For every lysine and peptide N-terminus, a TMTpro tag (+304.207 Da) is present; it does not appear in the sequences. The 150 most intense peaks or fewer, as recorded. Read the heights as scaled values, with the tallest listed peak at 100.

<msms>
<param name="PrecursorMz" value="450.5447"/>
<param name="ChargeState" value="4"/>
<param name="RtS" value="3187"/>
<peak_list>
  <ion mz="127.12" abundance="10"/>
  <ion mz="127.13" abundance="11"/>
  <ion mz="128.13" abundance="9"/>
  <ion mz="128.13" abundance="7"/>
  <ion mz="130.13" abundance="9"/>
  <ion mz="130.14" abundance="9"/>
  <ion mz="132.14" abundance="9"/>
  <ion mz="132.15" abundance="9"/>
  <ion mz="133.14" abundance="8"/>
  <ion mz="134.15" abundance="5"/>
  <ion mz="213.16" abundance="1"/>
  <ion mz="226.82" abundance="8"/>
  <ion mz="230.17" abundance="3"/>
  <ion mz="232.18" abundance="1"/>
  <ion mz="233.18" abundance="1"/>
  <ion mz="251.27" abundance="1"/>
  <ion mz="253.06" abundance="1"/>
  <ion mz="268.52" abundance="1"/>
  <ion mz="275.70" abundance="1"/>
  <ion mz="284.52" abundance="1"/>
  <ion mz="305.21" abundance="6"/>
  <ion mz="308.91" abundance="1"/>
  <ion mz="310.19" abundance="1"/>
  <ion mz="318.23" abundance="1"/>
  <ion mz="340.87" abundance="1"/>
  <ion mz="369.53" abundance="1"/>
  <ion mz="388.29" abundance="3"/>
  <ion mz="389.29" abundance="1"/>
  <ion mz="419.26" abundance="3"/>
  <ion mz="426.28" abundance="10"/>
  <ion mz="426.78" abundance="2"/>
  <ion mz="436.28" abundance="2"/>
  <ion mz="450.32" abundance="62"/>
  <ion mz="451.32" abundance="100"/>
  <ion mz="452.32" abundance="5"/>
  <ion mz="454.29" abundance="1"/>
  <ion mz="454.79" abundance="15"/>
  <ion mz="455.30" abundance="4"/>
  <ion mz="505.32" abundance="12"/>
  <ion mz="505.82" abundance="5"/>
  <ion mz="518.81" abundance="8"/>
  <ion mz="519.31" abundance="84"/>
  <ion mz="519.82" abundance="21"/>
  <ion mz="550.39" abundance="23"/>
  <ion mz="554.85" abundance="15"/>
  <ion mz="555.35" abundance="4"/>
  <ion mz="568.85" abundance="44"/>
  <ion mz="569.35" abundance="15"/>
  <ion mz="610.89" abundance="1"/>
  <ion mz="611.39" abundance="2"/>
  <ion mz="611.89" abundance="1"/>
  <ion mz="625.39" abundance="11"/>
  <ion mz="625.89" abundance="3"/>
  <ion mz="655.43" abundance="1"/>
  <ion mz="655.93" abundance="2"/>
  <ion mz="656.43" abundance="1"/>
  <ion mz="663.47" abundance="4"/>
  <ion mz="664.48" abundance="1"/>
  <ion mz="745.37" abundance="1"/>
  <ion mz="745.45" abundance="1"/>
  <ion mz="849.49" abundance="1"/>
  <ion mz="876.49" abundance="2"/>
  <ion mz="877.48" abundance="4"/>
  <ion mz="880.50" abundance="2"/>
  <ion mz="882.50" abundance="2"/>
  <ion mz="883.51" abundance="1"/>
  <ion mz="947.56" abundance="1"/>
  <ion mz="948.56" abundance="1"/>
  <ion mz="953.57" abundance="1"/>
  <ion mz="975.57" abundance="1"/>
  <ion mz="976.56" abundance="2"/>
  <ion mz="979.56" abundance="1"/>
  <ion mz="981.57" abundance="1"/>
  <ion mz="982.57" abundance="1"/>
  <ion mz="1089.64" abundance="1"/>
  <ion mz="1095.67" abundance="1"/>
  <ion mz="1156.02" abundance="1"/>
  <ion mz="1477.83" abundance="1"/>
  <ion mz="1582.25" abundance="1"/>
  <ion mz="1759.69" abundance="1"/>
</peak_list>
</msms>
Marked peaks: 550.39 = y2 +VK, 275.70 = y2²⁺, 663.47 = y3 +L, 419.26 = b1 +N, 426.28 = b2²⁺ +K, 454.79 = b3²⁺ +G, 519.31 = b4²⁺ +E, 568.85 = b5²⁺ +V, 625.39 = b6²⁺ +L, 213.16 = internal-VL, 305.21 = intact tag, 127.12 = reporter ion, 127.13 = reporter ion, 128.13 = reporter ion, 128.13 = reporter ion, 130.13 = reporter ion, 130.14 = reporter ion, 132.14 = reporter ion, 132.15 = reporter ion, 133.14 = reporter ion, 134.15 = reporter ion, 426.78 = b2²⁺ 13C, 455.30 = b3²⁺ 13C, 519.82 = b4²⁺ 13C, 569.35 = b5²⁺ 13C, 625.89 = b6²⁺ 13C, 664.48 = y3 13C
Hits: {"NKGEVLVK": "high"}
Molecular formula: C63[13C]21H146N14[15N]6O21
Bonds covered: 6 of 7
Protein: YCE I like family protein (Bd2001, Q6MLK7)
Location: 118-125
Neutral mass: 1798.150 Da

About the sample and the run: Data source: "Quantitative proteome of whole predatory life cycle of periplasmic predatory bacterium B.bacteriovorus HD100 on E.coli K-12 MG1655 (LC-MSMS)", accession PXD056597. Species sampled: Bdellovibrio bacteriovorus HD100. Recorded for this sample: strain: HD100 and K-12 MG1655; material: cell pellet; genotype: wild type; medium: Ca/HEPES buffer. Protease used: trypsin. Data were collected on Orbitrap Fusion Lumos.